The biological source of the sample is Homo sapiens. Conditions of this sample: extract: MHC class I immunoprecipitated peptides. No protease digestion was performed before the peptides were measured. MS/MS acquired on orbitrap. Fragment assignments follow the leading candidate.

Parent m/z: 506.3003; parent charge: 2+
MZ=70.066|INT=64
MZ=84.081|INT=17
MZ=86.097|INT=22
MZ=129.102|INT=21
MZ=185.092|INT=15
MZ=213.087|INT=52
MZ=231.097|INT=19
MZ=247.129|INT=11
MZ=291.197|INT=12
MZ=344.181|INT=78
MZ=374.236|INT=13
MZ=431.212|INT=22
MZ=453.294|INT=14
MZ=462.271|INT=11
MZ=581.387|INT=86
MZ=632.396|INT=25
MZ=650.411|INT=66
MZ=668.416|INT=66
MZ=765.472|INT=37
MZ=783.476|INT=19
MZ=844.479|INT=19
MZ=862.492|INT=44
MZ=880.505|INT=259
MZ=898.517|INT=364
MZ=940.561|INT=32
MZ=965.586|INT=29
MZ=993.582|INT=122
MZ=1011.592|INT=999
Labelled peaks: y2 = 247.129 | y3 = 344.181 | y4 = 431.212 | y8 = 940.561 | b4 = 453.294 | b5 = 581.387 | b5 2+ = 291.197 | b6 = 668.416 | b7 = 765.472 | b8 = 880.505 | y8-NH3 2+ = 462.271 | b6-H2O = 650.411 | b7-H2O 2+ = 374.236 | b8-H2O = 862.492 | parent = 1011.592 | imm(P) = 70.066 | imm(K-NH3) = 84.081 | imm(L/I) = 86.097
Peptide candidates:
  APRKKSPDL, 99%
Modified residues: none | Theoretical neutral mass: 1010.5873 Da | Mass error: -1.2 ppm | Intensity explained: 73% | Backbone bonds with an ion: 6 of 8 | Taxon: Homo sapiens